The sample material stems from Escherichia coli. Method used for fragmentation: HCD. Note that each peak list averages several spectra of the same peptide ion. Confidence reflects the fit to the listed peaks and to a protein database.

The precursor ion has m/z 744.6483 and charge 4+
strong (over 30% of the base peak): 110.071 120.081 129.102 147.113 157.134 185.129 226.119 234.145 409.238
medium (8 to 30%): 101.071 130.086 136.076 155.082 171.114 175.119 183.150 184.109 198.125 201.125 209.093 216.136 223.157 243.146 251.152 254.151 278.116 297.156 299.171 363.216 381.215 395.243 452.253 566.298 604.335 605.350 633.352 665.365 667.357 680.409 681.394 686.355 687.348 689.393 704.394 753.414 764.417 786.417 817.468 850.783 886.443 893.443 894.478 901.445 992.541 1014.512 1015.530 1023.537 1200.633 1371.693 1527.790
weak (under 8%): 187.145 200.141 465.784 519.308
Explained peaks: 147.11 = y1 +K, 234.15 = y2 +S, 381.22 = y3 +F, 452.25 = y4 +A, 566.30 = y5 +N, 665.37 = y6 +V, 764.42 = y7 +V, 901.45 = y8 +D[+21.9819], 1014.51 = y9 +L, 1200.63 = y11 +SV, 1371.69 = y13 +GN, 686.36 = y13++, 1527.79 = y15 +GV, 1023.54 = y20++, 185.13 = b2 +LA, 299.17 = b3 +N, 680.41 = b7, 817.47 = b8 +H, 409.24 = b8++, 465.78 = b9++ +I, 604.34 = b11++ +YN, 689.39 = b13++ +LG, 753.41 = b15++ +AG, 129.10 = y1-H2O, 130.09 = y1-NH3, 216.14 = y2-H2O, 254.15 = b5-NH3++, 157.13 = a2, 992.54 = p+++, 155.08 = int PG, 171.11 = int LG, 223.16 = int HI-CO, 243.15 = int NK, 251.15 = int HI, 278.12 = int YN, 667.36 = int PGVHIY, 110.07 = imm H, 120.08 = imm F, 136.08 = imm Y, 1015.53 = y9 iso1
What it could be:
1. LANKPGVHIYNLGAGVGNSVLDVVNAFSK with a sodium ion in place of a proton (+21.982 Da) (unlocalised), near certain
From protein: UDP-glucose 4-epimerase (galE, P09147)